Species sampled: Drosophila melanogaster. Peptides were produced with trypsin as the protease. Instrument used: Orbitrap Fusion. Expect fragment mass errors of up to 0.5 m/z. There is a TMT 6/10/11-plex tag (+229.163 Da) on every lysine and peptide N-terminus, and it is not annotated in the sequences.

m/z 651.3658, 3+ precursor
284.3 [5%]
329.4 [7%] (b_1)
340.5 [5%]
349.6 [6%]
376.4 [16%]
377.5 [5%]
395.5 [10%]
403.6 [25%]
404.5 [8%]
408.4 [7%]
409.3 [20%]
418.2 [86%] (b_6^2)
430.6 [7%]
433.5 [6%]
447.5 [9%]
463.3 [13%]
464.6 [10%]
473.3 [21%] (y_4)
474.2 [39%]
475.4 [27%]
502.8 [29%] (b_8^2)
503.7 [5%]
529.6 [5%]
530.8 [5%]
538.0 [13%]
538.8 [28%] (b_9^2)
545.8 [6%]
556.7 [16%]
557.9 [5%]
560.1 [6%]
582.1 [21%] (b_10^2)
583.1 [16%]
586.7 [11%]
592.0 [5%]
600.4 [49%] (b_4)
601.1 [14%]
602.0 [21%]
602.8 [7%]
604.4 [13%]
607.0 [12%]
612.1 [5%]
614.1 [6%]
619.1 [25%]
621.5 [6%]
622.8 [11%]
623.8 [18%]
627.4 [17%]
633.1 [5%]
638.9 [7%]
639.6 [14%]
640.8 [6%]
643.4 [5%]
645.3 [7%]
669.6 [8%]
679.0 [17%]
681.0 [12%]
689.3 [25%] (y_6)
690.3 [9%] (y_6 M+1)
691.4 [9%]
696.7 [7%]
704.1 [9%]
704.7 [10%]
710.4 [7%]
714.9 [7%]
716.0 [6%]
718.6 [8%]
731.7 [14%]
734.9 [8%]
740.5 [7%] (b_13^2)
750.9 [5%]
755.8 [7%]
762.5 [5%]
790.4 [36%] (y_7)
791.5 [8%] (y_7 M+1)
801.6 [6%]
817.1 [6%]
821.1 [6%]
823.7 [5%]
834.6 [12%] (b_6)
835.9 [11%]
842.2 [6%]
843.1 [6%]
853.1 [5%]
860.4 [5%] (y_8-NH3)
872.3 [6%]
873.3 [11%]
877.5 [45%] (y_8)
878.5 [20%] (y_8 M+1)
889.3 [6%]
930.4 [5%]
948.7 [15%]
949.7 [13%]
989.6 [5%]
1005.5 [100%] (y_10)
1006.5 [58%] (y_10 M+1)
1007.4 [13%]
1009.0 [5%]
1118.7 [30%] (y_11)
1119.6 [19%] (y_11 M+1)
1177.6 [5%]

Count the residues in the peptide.
Number of residues: 17.

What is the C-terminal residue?
R (arginine).

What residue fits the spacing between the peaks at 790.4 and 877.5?
The interval measures 87.1 and matches serine (S), residue mass 87.0.

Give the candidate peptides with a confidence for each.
{"VVATPHLGASTSEAQVR": "99%"}

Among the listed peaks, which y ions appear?
y4, y6, y7, y8, y10 and y11.

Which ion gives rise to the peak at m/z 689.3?
The peak at m/z 689.3 is assigned to y_6, which represents the last 6 residues (SEAQVR), charge 1+.